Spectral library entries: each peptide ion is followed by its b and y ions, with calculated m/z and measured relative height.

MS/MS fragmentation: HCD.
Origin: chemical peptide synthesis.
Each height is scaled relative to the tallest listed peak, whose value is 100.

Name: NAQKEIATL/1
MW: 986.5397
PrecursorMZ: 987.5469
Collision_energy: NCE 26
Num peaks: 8
314.146 19 b3
442.241 14 b4
571.283 70 b5
674.408 18 y6
684.367 100 b6
755.405 90 b7
802.467 8 y7
856.452 61 b8

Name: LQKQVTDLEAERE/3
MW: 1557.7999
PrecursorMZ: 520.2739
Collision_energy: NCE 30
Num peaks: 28
148.060 3 y1
242.150 23 b2
252.624 3 y4^2
299.190 2 b5^2
304.162 12 y2
317.146 1 y5^2
349.713 7 b6^2
370.245 3 b3
373.688 7 y6^2
407.227 25 b7^2
433.204 20 y3
463.769 6 b8^2
481.725 2 y8^2
498.303 10 b4
504.241 100 y4
528.290 3 b9^2
597.372 9 b5
633.284 85 y5
659.336 30 y11^2
698.420 3 b6
723.365 5 y12^2
746.368 25 y6
813.446 17 b7
861.395 25 y7
926.531 3 b8
962.443 9 y8
1061.511 4 y9
1189.570 3 y10

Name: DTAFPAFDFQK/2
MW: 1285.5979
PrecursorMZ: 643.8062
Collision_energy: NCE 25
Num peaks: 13
147.113 1 y1
217.082 5 b2
288.119 34 b3
422.240 3 y3
426.716 17 y7^2
435.187 10 b4
500.250 11 y8^2
537.267 2 y4
684.335 3 y5
755.372 3 y6
852.425 100 y7
999.493 12 y8
1070.531 6 y9

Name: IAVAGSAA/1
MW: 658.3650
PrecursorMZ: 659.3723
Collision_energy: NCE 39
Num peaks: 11
161.092 14 y2
185.128 100 b2
248.124 9 y3
284.197 69 b3
305.146 8 y4
355.234 13 b4
376.183 18 y5
412.255 5 b5
475.251 7 y6
499.287 5 b6
570.325 3 b7

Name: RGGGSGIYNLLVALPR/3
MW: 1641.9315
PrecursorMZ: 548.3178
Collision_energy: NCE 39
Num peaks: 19
175.119 16 y1
272.172 20 y2
374.690 2 b8^2
385.256 14 y3
415.205 1 b5
431.712 3 b9^2
456.293 64 y4
472.226 23 b6
488.254 11 b10^2
555.361 100 y5
585.310 75 b7
668.445 61 y6
748.374 30 b8
781.529 11 y7
862.417 71 b9
895.572 10 y8
975.501 20 b10
1058.636 2 y9
1088.585 4 b11

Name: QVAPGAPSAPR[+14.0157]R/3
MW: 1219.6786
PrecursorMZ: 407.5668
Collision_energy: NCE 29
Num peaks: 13
175.119 6 y1
228.134 6 b2
299.171 3 b3
349.209 24 y6^2
384.727 9 y7^2
413.238 40 y8^2
442.288 3 y3
453.246 7 b5
461.764 100 y9^2
497.283 67 y10^2
546.817 4 y11^2
697.410 8 y6
825.469 3 y8

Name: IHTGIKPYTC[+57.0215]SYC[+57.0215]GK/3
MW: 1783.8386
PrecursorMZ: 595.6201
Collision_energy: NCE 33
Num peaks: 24
147.113 9 y1
204.134 17 y2
251.150 100 b2
352.198 9 b3
364.165 23 y3
387.649 1 y6^2
409.219 9 b4
438.173 1 y7^2
455.761 1 b8^2
522.303 5 b5
527.228 9 y4
568.231 14 y9^2
614.260 15 y5
632.278 18 y10^2
650.398 1 b6
688.820 1 y11^2
717.331 7 y12^2
767.855 34 y13^2
774.291 17 y6
836.385 2 y14^2
875.339 22 y7
1038.402 9 y8
1135.455 53 y9
1263.550 3 y10

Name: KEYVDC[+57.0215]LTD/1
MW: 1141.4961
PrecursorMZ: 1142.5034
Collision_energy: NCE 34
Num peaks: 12
235.092 5 y2
258.145 62 b2
348.177 6 y3
421.208 65 b3
508.207 6 y4
520.277 83 b4
635.304 100 b5
722.303 4 y6
795.334 39 b6
885.366 3 y7
908.418 50 b7
1009.466 21 b8

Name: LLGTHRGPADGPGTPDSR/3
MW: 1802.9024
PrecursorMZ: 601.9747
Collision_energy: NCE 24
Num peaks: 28
227.175 12 b2
262.151 70 y2
284.197 2 b3
365.180 6 y7^2
393.691 2 y8^2
452.262 7 b9^2
474.231 7 y4
509.775 36 b10^2
522.303 2 b5
535.249 1 y11^2
538.286 11 b11^2
563.760 4 y12^2
575.278 2 y5
615.323 1 b13^2
632.300 4 y6
641.810 5 y13^2
665.847 13 b14^2
678.405 3 b6
710.340 15 y14^2
729.353 6 y7
760.864 2 y15^2
771.887 100 b16^2
786.374 22 y8
789.374 83 y16^2
845.916 6 y17^2
901.401 4 y9
1018.543 4 b10
1075.564 3 b11

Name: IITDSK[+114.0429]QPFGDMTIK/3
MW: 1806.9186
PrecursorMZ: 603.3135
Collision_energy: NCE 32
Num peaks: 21
147.113 7 y1
227.175 19 b2
260.197 5 y2
328.223 2 b3
361.245 5 y3
443.250 1 b4
454.731 10 y8^2
492.285 10 y4
530.282 1 b5
607.312 3 y5
639.829 2 y10^2
664.333 23 y6
683.345 4 y11^2
740.859 1 y12^2
791.383 9 y13^2
811.402 14 y7
847.925 3 y14^2
900.479 2 b7
908.455 100 y8
1036.513 8 y9
1365.683 1 y11

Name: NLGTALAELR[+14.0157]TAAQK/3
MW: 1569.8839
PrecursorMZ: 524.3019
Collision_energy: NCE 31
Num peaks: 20
147.113 6 y1
228.134 17 b2
275.171 3 y2
285.156 3 b3
346.208 3 y3
401.251 5 y7^2
465.772 1 y8^2
501.291 11 y9^2
518.293 4 y5
557.833 18 y10^2
593.351 18 y11^2
643.875 12 y12^2
672.386 100 y13^2
688.410 3 y6
728.928 5 y14^2
801.494 5 y7
930.537 6 y8
1001.574 11 y9
1114.658 2 y10
1185.695 1 y11

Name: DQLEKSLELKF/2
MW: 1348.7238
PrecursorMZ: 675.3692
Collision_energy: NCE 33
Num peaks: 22
166.086 17 y1
244.093 100 b2
294.181 54 y2
357.177 17 b3
407.265 14 y3
432.763 2 y7^2
472.240 1 b8^2
486.219 13 b4
536.308 5 y4
553.826 8 y9^2
592.830 2 b10^2
614.314 5 b5
617.856 5 y10^2
649.392 2 y5
701.346 9 b6
736.424 8 y6
814.430 8 b7
864.519 10 y7
943.473 17 b8
993.562 10 y8
1056.557 11 b9
1106.646 10 y9

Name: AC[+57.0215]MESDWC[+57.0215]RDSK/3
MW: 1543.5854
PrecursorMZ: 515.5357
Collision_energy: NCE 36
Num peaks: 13
147.113 70 y1
232.075 58 b2
234.145 100 y2
426.195 22 y6^2
505.273 12 y4
527.225 36 y8^2
591.746 29 y9^2
657.266 36 y10^2
665.304 34 y5
851.383 61 y6
966.410 24 y7
1053.442 70 y8
1182.484 30 y9